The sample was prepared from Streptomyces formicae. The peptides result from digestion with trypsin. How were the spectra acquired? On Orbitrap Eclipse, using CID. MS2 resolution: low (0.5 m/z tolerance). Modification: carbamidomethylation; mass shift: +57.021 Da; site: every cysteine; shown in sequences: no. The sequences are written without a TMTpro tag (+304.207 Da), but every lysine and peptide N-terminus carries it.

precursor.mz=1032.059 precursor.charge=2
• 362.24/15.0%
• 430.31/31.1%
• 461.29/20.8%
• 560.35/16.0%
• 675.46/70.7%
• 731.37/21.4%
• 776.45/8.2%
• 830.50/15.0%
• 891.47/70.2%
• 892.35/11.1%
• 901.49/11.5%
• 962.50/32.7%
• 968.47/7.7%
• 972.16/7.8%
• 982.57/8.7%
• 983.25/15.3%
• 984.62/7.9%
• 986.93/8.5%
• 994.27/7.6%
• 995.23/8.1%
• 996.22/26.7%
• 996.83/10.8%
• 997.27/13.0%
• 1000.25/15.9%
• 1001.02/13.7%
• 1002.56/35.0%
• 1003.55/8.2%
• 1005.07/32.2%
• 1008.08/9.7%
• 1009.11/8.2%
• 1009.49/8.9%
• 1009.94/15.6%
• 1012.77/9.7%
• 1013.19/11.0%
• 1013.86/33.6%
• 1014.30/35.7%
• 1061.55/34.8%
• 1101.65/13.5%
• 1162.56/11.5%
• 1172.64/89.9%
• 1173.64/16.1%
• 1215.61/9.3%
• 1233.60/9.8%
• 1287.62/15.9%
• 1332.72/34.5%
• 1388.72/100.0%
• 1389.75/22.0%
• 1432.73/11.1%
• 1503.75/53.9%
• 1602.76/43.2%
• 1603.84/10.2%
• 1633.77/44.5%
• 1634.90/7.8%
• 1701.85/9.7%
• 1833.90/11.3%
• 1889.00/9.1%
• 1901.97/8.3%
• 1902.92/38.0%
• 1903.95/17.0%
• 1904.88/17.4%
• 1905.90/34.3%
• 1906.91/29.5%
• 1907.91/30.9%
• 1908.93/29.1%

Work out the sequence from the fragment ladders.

The precursor ion at m/z 1032.059 carries charge 2+, so its neutral mass is 2062.103 Da.

Here is the y series, read from the C-terminus and starting from water plus a proton (19.018):
y 430.31: +411.29 = an open gap
y 731.37: +301.06 = a gap consistent with D + W
y 830.50: +99.13 = V
y 901.49: +70.99 = A
y 1002.56: +101.07 = T
y 1101.65: +99.09 = V
y 1172.64: +70.99 = A
y 1287.62: +114.98 = D
y 1388.72: +101.10 = T
y 1503.75: +115.03 = D
y 1602.76: +99.01 = V
y 1701.85: +99.09 = V
The whole peptide (MH+) lies 361.26 above the last y ion, matching G with the terminal +304.21

b series, N-terminal end first, starting from the mass of a proton (1.007):
b1 362.24: +361.23 = G with the terminal +304.21
b2 461.29: +99.05 = V
b3 560.35: +99.06 = V
b4 675.46: +115.11 = D
b5 776.45: +100.99 = T
b6 891.47: +115.02 = D
b7 962.50: +71.03 = A
b8 1061.55: +99.05 = V
b9 1162.56: +101.01 = T
b10 1233.60: +71.04 = A
b11 1332.72: +99.12 = V
b13 1633.77: +301.05 = a gap consistent with D + W
b 1889.00: +255.23 = a gap consistent with R + V
Delta mass, final b ion to full peptide (MH+ minus water): 156.10 = R

Together the steps give GVVDTDAVTAV[301.05 Da][255.23 Da]R, with each open stretch written as its mass.

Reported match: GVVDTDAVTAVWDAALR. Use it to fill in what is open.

WD weighs 301.106, for the gap of 301.05.
AAL weighs 255.158, for the gap of 255.23.
The peptide's calculated mass is 2062.102 Da.

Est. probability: 0.99
Fragment ions:
y4 430.31
y6 731.37
y7 830.50
y8 901.49
y9 1002.56
y10 1101.65
y11 1172.64
y12 1287.62
y13 1388.72
y14 1503.75
y15 1602.76
y16 1701.85
b1 362.24
b2 461.29
b3 560.35
b4 675.46
b5 776.45
b6 891.47
b7 962.50
b8 1061.55
b9 1162.56
b10 1233.60
b11 1332.72
b13 1633.77
b16 1889.00
y9-H2O 984.62
b10-H2O 1215.61
b6 iso1 892.35
y9 iso1 1003.55
y11 iso1 1173.64
y13 iso1 1389.75
y15 iso1 1603.84
b13 iso1 1634.90